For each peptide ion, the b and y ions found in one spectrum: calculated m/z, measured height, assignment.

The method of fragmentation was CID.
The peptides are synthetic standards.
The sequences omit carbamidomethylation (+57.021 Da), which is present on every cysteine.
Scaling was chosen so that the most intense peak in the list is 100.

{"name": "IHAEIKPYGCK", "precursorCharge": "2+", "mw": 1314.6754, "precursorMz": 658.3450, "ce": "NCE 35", "productMz": [251.150, 307.143, 322.187, 364.165, 376.692, 395.235, 433.234, 451.230, 505.277, 527.228, 533.273, 564.314, 585.292, 601.803, 624.281, 692.409, 752.376, 789.462, 865.460, 952.525, 994.503, 1009.547, 1065.540, 1169.577, 1202.599], "i": [42, 2, 14, 4, 1, 1, 2, 18, 1, 2, 10, 26, 3, 64, 35, 6, 26, 1, 23, 3, 25, 2, 100, 3, 1], "ion": ["b2+", "y2+", "b3+", "y3+", "y6++", "b7++", "y7++", "b4+", "b9++", "y4+", "y9++", "b5+", "b10++", "y10++", "y5+", "b6+", "y6+", "b7+", "y7+", "b8+", "y8+", "b9+", "y9+", "b10+", "y10+"]}

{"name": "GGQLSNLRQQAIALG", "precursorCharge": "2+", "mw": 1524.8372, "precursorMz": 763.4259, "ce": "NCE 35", "productMz": [243.109, 260.160, 356.193, 373.245, 443.225, 444.282, 485.296, 541.789, 542.317, 557.268, 572.340, 577.307, 633.849, 642.375, 669.368, 670.352, 700.399, 706.404, 725.910, 826.453, 856.500, 954.512, 969.584, 1082.570, 1083.627, 1153.607, 1170.659, 1266.691, 1283.743, 1337.728], "i": [1, 1, 1, 1, 1, 1, 1, 1, 1, 1, 1, 6, 29, 1, 50, 31, 1, 1, 100, 2, 1, 1, 1, 3, 2, 4, 1, 6, 1, 1], "ion": ["b3+", "y3+", "b4+", "y4+", "b5+", "y5+", "y9++", "b10++", "y10++", "b6+", "y6+", "b11++", "b12++", "y12++", "b13++", "b7+", "y7+", "y13++", "b14++", "b8+", "y8+", "b9+", "y9+", "b10+", "y10+", "b11+", "y11+", "b12+", "y12+", "b13+"]}

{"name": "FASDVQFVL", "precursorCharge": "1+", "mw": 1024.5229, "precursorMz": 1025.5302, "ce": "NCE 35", "productMz": [306.145, 378.239, 421.172, 506.297, 520.240, 605.366, 648.299, 720.393, 795.367, 807.425, 878.462, 894.436], "i": [1, 1, 3, 5, 5, 1, 13, 1, 39, 5, 1, 100], "ion": ["b3+", "y3+", "b4+", "y4+", "b5+", "y5+", "b6+", "y6+", "b7+", "y7+", "y8+", "b8+"]}

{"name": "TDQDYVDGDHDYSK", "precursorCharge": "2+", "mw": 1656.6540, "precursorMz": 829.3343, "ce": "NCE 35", "productMz": [234.145, 345.140, 397.208, 411.175, 460.167, 468.688, 512.235, 518.223, 573.720, 623.231, 631.234, 649.294, 657.268, 712.766, 721.297, 756.281, 764.321, 778.810, 821.342, 837.326, 936.369, 1009.375, 1035.438, 1146.433, 1198.501, 1261.460, 1313.528, 1424.524, 1441.587, 1511.556], "i": [1, 15, 26, 6, 30, 8, 26, 8, 4, 22, 7, 38, 7, 62, 63, 10, 13, 18, 92, 4, 100, 27, 70, 17, 51, 23, 17, 11, 2, 8], "ion": ["y2+", "b3+", "y3+", "y7++", "b4+", "y8++", "y4+", "y9++", "b10++", "b5+", "b11++", "y5+", "y11++", "b12++", "y12++", "b13++", "y6+", "y13++", "y7+", "b7+", "y8+", "b9+", "y9+", "b10+", "y10+", "b11+", "y11+", "b12+", "y12+", "b13+"]}

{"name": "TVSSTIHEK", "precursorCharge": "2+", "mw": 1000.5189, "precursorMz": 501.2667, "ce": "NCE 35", "productMz": [147.113, 201.123, 276.155, 288.155, 314.177, 357.693, 375.187, 401.209, 413.214, 428.214, 450.743, 476.235, 526.298, 589.319, 627.346, 714.378, 726.378, 801.410, 855.421, 900.479], "i": [3, 19, 4, 5, 3, 2, 5, 26, 15, 10, 12, 19, 8, 7, 9, 13, 8, 100, 3, 1], "ion": ["y1+", "b2+", "y2+", "b3+", "y5++", "y6++", "b4+", "y7++", "y3+", "b8++", "y8++", "b5+", "y4+", "b6+", "y5+", "y6+", "b7+", "y7+", "b8+", "y8+"]}

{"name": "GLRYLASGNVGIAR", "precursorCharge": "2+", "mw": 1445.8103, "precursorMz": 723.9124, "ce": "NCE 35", "productMz": [246.156, 327.214, 359.240, 381.219, 387.217, 416.262, 466.751, 479.277, 490.277, 515.330, 516.285, 544.796, 560.809, 601.338, 603.361, 629.373, 638.860, 674.398, 686.394, 695.402, 761.430, 773.426, 818.452, 844.464, 932.495, 957.548, 1031.563, 1088.585, 1120.611, 1201.669, 1272.706], "i": [4, 24, 3, 4, 1, 14, 1, 3, 8, 10, 11, 4, 6, 10, 14, 14, 25, 14, 30, 29, 8, 63, 4, 100, 22, 65, 19, 41, 99, 19, 39], "ion": ["y2+", "b3+", "y3+", "b7++", "y8++", "y4+", "b9++", "y10++", "b4+", "y5+", "b10++", "b11++", "y11++", "b12++", "b5+", "y6+", "y12++", "b6+", "y7+", "y13++", "b7+", "y8+", "b8+", "y9+", "b9+", "y10+", "b10+", "b11+", "y11+", "b12+", "b13+"]}

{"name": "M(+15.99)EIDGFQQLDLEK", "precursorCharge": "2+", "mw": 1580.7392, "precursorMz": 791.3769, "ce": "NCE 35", "productMz": [276.155, 277.085, 373.208, 389.239, 390.169, 437.237, 504.266, 505.196, 510.772, 539.282, 562.218, 617.350, 653.338, 709.286, 717.859, 745.409, 837.345, 873.468, 965.403, 1020.536, 1077.557, 1078.487, 1192.584, 1193.514, 1305.668, 1306.598, 1434.711, 1435.641], "i": [5, 14, 1, 12, 35, 1, 36, 23, 1, 1, 3, 24, 9, 18, 2, 27, 9, 38, 12, 14, 63, 39, 100, 48, 35, 23, 2, 14], "ion": ["y2+", "b2+", "y6++", "y3+", "b3+", "y7++", "y4+", "b4+", "y8++", "y9++", "b5+", "y5+", "y11++", "b6+", "y12++", "y6+", "b7+", "y7+", "b8+", "y8+", "y9+", "b9+", "y10+", "b10+", "y11+", "b11+", "y12+", "b12+"]}